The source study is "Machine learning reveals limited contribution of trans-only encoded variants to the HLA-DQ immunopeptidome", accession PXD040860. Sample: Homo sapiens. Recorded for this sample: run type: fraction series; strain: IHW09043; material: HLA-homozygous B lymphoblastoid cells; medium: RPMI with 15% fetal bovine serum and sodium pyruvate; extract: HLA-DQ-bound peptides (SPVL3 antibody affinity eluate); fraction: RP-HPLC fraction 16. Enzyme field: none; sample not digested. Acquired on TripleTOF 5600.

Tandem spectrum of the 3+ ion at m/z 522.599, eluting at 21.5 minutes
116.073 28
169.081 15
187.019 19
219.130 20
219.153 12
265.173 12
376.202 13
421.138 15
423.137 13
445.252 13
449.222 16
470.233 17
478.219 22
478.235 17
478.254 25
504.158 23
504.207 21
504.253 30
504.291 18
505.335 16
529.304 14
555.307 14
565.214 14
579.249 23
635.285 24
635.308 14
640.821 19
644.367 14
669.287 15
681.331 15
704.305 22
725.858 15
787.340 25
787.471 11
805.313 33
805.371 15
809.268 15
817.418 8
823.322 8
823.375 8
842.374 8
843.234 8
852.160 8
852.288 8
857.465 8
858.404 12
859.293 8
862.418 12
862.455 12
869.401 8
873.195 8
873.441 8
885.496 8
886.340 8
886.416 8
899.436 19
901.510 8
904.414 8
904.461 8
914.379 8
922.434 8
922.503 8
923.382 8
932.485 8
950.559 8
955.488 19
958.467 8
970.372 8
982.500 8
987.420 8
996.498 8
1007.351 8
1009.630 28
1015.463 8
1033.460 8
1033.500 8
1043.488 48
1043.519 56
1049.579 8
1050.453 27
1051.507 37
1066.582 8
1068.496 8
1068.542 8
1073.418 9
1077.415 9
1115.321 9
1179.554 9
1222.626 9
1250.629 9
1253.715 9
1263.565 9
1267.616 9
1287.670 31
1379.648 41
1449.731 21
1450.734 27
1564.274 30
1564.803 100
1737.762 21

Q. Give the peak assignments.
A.
116.073  y1 +P
644.367  y6
449.222  b4
635.285  b6 +EG
823.375  b8 +ST
922.434  b9 +V
1051.507  b10 +E
1179.554  b11 +K
640.821  b12++ +T
1379.648  b13 +V
1450.734  b14 +A
725.858  b14++
704.305  b7-H2O
805.371  b8-H2O
904.414  b9-H2O
1033.460  b10-H2O
1263.565  b12-NH3
681.331  b13-H2O++

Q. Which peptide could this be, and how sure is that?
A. [Gln->pyro-Glu]-QVTHEGSTVEKTVAP
Conf.: 99%